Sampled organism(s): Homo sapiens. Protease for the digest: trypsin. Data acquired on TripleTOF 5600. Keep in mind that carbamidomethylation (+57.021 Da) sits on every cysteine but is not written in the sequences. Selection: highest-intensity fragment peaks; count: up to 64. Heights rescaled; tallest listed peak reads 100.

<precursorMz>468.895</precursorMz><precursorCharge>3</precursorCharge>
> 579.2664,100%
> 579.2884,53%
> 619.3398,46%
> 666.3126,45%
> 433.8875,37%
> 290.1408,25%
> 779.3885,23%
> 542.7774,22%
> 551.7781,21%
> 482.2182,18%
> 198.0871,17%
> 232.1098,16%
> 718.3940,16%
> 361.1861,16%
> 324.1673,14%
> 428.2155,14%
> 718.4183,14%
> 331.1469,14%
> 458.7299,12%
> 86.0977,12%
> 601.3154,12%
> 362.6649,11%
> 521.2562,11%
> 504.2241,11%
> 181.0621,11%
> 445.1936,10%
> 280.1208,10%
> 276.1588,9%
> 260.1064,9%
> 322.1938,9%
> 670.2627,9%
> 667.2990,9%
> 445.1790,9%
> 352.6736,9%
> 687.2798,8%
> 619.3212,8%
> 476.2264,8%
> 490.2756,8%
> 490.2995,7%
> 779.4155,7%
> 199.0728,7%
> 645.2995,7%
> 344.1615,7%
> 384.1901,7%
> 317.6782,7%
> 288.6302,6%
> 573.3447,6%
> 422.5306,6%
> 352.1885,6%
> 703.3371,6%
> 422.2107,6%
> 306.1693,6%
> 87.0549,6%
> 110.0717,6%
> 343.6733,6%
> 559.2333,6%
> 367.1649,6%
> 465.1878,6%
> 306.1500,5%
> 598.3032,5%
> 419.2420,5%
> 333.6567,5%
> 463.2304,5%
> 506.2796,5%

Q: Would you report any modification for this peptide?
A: Modifications to report: none.

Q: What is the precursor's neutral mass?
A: Neutral mass: 1403.663 Da; formula: (m/z − 1.00728) × 3.

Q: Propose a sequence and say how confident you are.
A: {"CVANNQVETLEK": "90%"}

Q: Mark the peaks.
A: 86.0977: immonium L/I, 87.0549: immonium N, 232.1098: a2, 260.1064: b2, 276.1588: y2, 331.1469: b3, 445.1936: b4, 463.2304: precursor-NH3 3+, 559.2333: b5, 601.3154: y5-H2O, 619.3212: y5, 670.2627: b6-NH3, 687.2798: b6, 718.3940: y6

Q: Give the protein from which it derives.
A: Leucine-rich PPR motif-containing protein, mitochondrial (LRPPRC, P42704), residues 930 to 941.

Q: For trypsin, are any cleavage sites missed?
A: Zero missed sites.

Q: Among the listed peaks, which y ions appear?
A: y2, y5 and y6.

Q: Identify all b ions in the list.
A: b2, b3, b4, b5 and b6.